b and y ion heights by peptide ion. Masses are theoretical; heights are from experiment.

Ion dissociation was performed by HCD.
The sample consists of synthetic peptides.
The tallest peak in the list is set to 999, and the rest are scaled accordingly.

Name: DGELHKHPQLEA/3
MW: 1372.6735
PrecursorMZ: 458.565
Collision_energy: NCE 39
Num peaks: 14
173.056 489 b2
219.098 70 y2
302.098 999 b3
332.182 46 y3
415.182 134 b4
457.728 320 b8²⁺
480.257 61 y8²⁺
521.757 537 b9²⁺
552.241 507 b5
557.293 66 y5
578.299 156 b10²⁺
680.336 274 b6
817.395 97 b7
1042.506 51 b9

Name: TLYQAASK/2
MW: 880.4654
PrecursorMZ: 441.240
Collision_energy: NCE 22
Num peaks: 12
147.113 33 y1
215.139 314 b2
234.145 25 y2
305.182 18 y3
334.174 60 y6²⁺
376.219 45 y4
378.202 18 b3
390.716 32 y7²⁺
504.278 103 y5
648.335 3 b6
667.341 999 y6
780.425 45 y7

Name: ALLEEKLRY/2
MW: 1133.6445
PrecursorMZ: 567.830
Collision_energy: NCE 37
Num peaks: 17
182.081 41 y1
185.128 504 b2
290.184 14 y4²⁺
298.213 70 b3
338.182 115 y2
354.706 20 y5²⁺
419.227 49 y6²⁺
427.255 13 b4
451.266 196 y3
475.769 205 y7²⁺
477.293 8 b8²⁺
532.311 45 y8²⁺
579.361 351 y4
708.404 675 y5
837.446 999 y6
950.531 825 y7
1063.615 37 y8

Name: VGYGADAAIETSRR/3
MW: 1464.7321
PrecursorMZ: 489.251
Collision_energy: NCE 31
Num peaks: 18
157.097 63 b2
175.119 82 y1
320.160 9 b3
381.217 11 y6²⁺
416.735 23 y7²⁺
418.252 7 y3
452.254 217 y8²⁺
509.767 82 y9²⁺
519.300 21 y4
545.286 109 y10²⁺
563.246 11 b6
573.797 662 y11²⁺
646.318 14 b13²⁺
648.342 16 y5
655.328 407 y12²⁺
683.839 999 y13²⁺
761.426 9 y6
832.464 4 y7

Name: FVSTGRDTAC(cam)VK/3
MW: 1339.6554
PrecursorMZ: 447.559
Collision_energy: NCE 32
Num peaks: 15
147.113 176 y1
246.181 80 y2
247.144 73 b2
334.176 3 b3
406.212 36 y3
453.727 25 y8²⁺
477.249 14 y4
504.251 61 y9²⁺
547.767 999 y10²⁺
578.297 34 y5
597.301 208 y11²⁺
693.324 17 y6
906.446 10 y8
1007.494 6 y9
1094.526 5 y10

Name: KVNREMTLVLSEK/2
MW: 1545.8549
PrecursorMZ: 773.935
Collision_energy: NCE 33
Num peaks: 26
147.113 681 y1
276.155 356 y2
363.187 999 y3
430.226 139 b7²⁺
476.271 542 y4
486.768 601 b8²⁺
498.315 79 b4
536.303 631 b9²⁺
575.340 156 y5
592.845 295 b10²⁺
627.357 173 b5
636.361 133 b11²⁺
660.353 53 y11²⁺
700.882 71 b12²⁺
709.887 70 y12²⁺
758.398 75 b6
789.472 49 y7
859.445 103 b7
920.512 36 y8
972.530 502 b8
1049.555 36 y9
1071.598 795 b9
1184.682 503 b10
1271.714 180 b11
1400.757 180 b12
1418.767 92 y12

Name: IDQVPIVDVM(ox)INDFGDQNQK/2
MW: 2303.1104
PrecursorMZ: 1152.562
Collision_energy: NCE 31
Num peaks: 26
147.113 22 y1
229.118 120 b2
275.171 18 y2
357.177 999 b3
389.214 63 y3
456.245 189 b4
517.273 108 y4
553.298 49 b5
632.300 32 y5
666.382 51 b6
689.321 138 y6
765.451 20 b7
836.390 181 y7
880.477 16 b8
924.943 151 y16²⁺
951.417 90 y8
974.478 13 y17²⁺
1065.460 210 y9
1126.581 8 b10
1178.544 110 y10
1325.579 101 y11
1424.647 63 y12
1539.674 160 y13
1638.743 76 y14
1751.827 17 y15
1848.880 188 y16

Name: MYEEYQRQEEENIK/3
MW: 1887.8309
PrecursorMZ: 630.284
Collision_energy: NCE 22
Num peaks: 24
147.113 7 y1
260.197 2 y2
295.111 179 b2
374.240 2 y3
424.154 46 b3
500.713 9 b7²⁺
503.282 8 y4
523.267 42 y8²⁺
553.196 23 b4
564.743 12 b8²⁺
587.297 56 y9²⁺
629.264 13 b9²⁺
632.325 17 y5
668.828 114 y10²⁺
693.785 3 b10²⁺
716.260 9 b5
733.350 221 y11²⁺
761.368 11 y6
797.871 999 y12²⁺
815.328 3 b12²⁺
844.318 3 b6
871.870 3 b13²⁺
879.402 519 y13²⁺
889.426 9 y7

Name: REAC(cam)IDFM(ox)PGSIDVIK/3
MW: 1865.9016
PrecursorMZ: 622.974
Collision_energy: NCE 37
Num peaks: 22
147.113 115 y1
259.113 42 b4²⁺
260.197 74 y2
286.151 22 b2
315.655 27 b5²⁺
357.188 51 b3
359.265 57 y3
373.169 69 b6²⁺
414.745 93 y8²⁺
446.703 3 b7²⁺
474.292 77 y4
517.219 318 b4
520.220 4 b8²⁺
587.376 23 y5
630.303 86 b5
674.408 33 y6
731.430 89 y7
745.330 999 b6
828.483 363 y8
892.398 263 b7
1039.434 28 b8
1122.586 2 y10

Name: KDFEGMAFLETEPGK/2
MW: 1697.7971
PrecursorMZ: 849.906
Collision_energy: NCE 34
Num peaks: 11
147.113 383 y1
204.134 278 y2
244.129 118 b2
301.187 999 y3
391.198 71 b3
660.320 86 y6
708.302 86 b6
779.339 96 b7
926.408 159 b8
1039.492 112 b9
1179.571 107 y11